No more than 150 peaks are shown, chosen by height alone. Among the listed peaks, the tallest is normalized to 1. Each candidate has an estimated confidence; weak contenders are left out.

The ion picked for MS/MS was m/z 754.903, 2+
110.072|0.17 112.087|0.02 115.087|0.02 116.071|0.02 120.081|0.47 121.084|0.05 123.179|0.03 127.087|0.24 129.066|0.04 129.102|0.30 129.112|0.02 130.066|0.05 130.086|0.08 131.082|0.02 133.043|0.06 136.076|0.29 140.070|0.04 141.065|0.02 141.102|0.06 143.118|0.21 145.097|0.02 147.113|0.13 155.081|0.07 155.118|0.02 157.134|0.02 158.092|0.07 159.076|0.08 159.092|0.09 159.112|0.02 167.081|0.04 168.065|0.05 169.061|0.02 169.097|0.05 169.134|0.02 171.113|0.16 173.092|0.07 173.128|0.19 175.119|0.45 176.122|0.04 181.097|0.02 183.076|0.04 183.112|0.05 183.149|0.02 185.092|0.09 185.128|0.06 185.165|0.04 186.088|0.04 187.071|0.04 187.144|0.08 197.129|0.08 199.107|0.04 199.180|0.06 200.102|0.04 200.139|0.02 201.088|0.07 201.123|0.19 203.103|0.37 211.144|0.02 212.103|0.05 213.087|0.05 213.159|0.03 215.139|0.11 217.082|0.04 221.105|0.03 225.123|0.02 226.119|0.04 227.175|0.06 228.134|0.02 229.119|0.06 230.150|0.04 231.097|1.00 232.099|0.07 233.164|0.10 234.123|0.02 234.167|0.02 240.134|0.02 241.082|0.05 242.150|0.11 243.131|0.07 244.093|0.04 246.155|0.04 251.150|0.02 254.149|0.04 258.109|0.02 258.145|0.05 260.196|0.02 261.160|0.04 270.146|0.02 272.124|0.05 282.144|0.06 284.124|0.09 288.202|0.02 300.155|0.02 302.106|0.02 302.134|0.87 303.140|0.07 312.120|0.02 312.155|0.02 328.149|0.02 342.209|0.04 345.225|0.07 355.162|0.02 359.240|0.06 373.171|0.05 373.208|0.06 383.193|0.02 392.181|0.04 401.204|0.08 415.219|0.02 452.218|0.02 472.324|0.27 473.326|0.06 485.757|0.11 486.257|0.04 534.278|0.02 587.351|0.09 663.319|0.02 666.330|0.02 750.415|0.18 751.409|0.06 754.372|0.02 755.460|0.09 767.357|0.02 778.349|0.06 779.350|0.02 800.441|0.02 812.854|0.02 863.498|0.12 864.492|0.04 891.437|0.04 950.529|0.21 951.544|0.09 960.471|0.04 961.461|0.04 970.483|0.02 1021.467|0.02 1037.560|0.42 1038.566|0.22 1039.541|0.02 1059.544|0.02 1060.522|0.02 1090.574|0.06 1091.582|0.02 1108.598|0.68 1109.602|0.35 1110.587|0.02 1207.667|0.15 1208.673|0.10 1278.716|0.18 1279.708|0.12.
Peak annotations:
- y1, 175.119
- y2, 246.155
- y3, 359.240
- y4, 472.324
- y5, 587.351
- y6, 750.415
- y7, 863.498
- y8, 950.529
- y9, 1037.560
- y10, 1108.598
- y11, 1207.667
- y12, 1278.716
- b2, 231.097
- b3, 302.134
- b4, 401.204
- y1-NH3, 158.092
- b2-H2O, 213.087
- b3-H2O, 284.124
- b4-H2O, 383.193
- a2, 203.103
- a4, 373.208
- int(AS-CO), 131.082
- int(AS-H2O), 141.065
- int(AV-CO), 143.118
- int(LA-CO), 157.134
- int(AS), 159.076
- int(AV), 171.113
- int(EA-CO), 173.092
- int(SL-CO), 173.128
- int(EA-H2O), 183.076
- int(SL-H2O), 183.112
- int(LA), 185.128
- int(IL-CO), 199.180
- int(EA), 201.088
- int(SL), 201.123
- int(IL), 227.175
- int(DI), 229.119
- int(VAS-H2O), 240.134
- int(AVA), 242.150
- int(VAS), 258.145
- int(EAV-H2O), 282.144
- int(EAV), 300.155
- int(LYD), 392.181
- Imm-R-NH3, 112.087
- Imm-R, 129.112
- Imm-Y, 136.076
- y1 iso1, 176.122
- b2 iso1, 232.099
- b3 iso1, 303.140
- y4 iso1, 473.326
- y9 iso1, 1038.566
- y10 iso1, 1109.602
- y11 iso1, 1208.673
- y12 iso1, 1279.708
Peptide: TEAVASSLYDILAR
Match confidence: very high
Modified residues: none; Molecular formula: C66H109N17O23; Cleavages seen: 12 of 13; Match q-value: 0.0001; Species: Homo sapiens; Neutral mass: 1507.791 Da; Order taken from the database: T1-E2

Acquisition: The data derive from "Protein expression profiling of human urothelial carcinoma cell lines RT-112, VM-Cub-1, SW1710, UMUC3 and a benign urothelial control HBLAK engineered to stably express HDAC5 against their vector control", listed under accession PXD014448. This sample is of Homo sapiens origin. Sample conditions: strain: HBLAK; material: cultured cells; genotype: empty vector control; health: benign urothelial; medium: CnT-Prime epithelial culture medium. Digested with trypsin. Instrument: Q Exactive; fragmentation: HCD.